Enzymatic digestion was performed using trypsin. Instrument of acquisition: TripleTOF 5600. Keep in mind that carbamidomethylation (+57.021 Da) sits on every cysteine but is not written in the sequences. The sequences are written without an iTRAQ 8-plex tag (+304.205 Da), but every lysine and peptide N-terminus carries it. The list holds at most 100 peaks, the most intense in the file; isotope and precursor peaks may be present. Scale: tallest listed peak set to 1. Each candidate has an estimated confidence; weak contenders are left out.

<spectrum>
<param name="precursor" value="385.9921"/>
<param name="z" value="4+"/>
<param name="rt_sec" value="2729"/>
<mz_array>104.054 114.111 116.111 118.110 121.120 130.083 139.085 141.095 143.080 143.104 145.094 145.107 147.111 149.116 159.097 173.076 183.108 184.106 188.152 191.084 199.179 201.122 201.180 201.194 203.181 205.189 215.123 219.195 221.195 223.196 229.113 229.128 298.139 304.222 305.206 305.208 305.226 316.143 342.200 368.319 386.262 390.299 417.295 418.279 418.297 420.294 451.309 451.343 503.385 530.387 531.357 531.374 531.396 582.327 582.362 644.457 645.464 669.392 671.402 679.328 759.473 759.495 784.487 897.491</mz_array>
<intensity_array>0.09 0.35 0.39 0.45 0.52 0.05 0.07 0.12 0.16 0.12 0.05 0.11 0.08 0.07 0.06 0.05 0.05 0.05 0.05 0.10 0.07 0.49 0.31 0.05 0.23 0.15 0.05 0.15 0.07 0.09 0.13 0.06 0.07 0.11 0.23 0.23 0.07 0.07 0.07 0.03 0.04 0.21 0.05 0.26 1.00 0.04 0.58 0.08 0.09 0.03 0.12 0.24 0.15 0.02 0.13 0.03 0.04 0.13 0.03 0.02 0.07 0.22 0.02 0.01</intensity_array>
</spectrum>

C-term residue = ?
That is lysine (K).

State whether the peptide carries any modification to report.
No.

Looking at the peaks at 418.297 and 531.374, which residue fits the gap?
Gap of 113.077 observed, consistent with residue mass 113.084 for leucine or isoleucine (L/I).

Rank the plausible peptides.
LILDLSMK - almost certain, 99%

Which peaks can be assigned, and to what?
immonium M at 104.05, reporter ion at 114.11, reporter ion at 116.11, reporter ion at 118.11, reporter ion at 121.12, internal-ILD at 342.20, a1 at 390.30, b1 at 418.30, y1 at 451.31, a2 at 503.39, b2 at 531.37, y2 at 582.36, b3 at 644.46, y3 at 669.39, b4 at 759.50, y5 at 897.49

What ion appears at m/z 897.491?
The ion y5 gives the peak at m/z 897.491; it corresponds to the last 5 residues (DLSMK), charge 1+.

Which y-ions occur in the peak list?
y1, y2, y3 and y5.

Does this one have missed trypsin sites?
None present.